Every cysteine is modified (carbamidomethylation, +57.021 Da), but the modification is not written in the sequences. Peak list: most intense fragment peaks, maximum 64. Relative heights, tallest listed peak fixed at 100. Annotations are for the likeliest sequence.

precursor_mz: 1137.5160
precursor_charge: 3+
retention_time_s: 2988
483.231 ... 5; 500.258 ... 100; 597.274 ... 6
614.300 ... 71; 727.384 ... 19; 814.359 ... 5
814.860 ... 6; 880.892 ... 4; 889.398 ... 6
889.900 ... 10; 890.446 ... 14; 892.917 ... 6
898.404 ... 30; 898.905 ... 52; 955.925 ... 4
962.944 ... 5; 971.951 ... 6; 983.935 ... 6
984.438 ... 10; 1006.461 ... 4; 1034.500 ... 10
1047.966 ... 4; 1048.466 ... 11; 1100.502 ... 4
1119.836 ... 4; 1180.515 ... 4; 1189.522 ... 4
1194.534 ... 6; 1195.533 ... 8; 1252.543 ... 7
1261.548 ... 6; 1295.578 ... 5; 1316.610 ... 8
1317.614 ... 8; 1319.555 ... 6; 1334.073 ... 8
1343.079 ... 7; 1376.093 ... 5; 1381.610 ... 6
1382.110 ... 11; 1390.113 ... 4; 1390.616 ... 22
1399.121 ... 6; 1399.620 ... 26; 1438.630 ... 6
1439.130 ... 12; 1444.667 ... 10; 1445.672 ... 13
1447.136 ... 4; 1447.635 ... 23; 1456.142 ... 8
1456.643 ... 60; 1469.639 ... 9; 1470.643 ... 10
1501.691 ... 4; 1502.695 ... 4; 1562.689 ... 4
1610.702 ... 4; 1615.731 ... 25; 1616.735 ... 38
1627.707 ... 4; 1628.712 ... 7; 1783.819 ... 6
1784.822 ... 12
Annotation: 500.258 = y4; 614.300 = y5; 898.905 = y17(2+) M+1; 1616.735 = b15 M+1; 898.404 = y17(2+); 1615.731 = b15; 1447.635 = b28-NH3(2+); 1390.616 = b27-NH3(2+); 727.384 = y6; 890.446 = y7; 1445.672 = b13 M+1; 1784.822 = b17 M+1; 1034.500 = y9; 984.438 = y19(2+) M+1; 889.900 = y17-H2O(2+) M+1; 1470.643 = y13 M+1; 1444.667 = b13; 1469.639 = y13; 1317.614 = b11 M+1; 1334.073 = b26-NH3(2+); 1456.142 = b28(2+); 1316.610 = b11; 1195.533 = y10 M+1; 1628.712 = y15 M+1; 1252.543 = b25-NH3(2+); 889.398 = y17-H2O(2+); 597.274 = y5-NH3; 1194.534 = y10; 983.935 = y19(2+); 814.860 = y15(2+) M+1; 1399.121 = b27(2+); 1783.819 = b17; 962.944 = b19-NH3(2+); 814.359 = y15(2+); 483.231 = y4-NH3; 1295.578 = y11; 1627.707 = y15; 1047.966 = y21(2+); 1502.695 = b14 M+1; 1006.461 = b20-NH3(2+); 1501.691 = b14; 1100.502 = b22-NH3(2+); 1390.113 = b27-H2O(2+); 1180.515 = b23-NH3(2+); 1447.136 = b28-H2O(2+)
Candidate: IYVDAVINHMCGAGNPAGTSSTCGSYLNPNNR
How sure: fairly high
Not ruled out: -
PTMs: only the fixed ones
Chemical formula: C141H220N44O49S3
Intensity explained: 77%
Measured neutral mass: 3409.526 Da
Residues whose order the peaks leave open: I1-C11, G12-A13, P16-A17, G18-T19, G24-S25, P29-R32

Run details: The material is from Mus musculus. Conditions of this sample: genotype: humanized sickle cell disease (Townes); material: urinary exosomes. Digestion enzyme: trypsin. Tandem mass spectra were obtained on LTQ Orbitrap by means of CID fragmentation.